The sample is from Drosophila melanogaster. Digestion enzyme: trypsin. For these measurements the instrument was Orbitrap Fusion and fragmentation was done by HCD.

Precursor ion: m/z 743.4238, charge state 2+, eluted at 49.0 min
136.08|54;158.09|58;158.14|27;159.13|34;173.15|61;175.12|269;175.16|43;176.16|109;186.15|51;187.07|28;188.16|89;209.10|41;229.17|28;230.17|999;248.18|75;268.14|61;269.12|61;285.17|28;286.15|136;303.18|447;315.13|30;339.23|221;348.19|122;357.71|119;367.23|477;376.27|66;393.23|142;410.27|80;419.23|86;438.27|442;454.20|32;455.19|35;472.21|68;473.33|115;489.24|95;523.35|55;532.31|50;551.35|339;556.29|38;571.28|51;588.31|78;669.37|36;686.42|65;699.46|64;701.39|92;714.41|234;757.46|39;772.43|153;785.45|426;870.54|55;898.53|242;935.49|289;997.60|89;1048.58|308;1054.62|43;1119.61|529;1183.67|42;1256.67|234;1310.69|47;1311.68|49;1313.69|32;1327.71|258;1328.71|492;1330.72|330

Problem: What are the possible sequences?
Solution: [TMT6plex]-HALYALVGEQR
Match confidence: 99%

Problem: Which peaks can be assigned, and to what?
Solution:
175.12: y1
303.18: y2
489.24: y4
588.31: y5
701.39: y6
772.43: y7
935.49: y8
1048.58: y9
1119.61: y10
367.23: b1
438.27: b2
551.35: b3
714.41: b4
785.45: b5
393.23: b5++
898.53: b6
997.60: b7
1054.62: b8
1183.67: b9
158.09: y1-NH3
285.17: y2-H2O
286.15: y2-NH3
472.21: y4-NH3
571.28: y5-NH3
339.23: a1
410.27: a2
523.35: a3
686.42: a4
757.46: a5
870.54: a6
187.07: int. GE
315.13: int. GEQ
348.19: int. ALY
419.23: int. ALYA
136.08: imm Y
230.17: cleaved tag

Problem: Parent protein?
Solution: Annexin B11 (AnxB11, Q9VXG4), residues 499 to 509.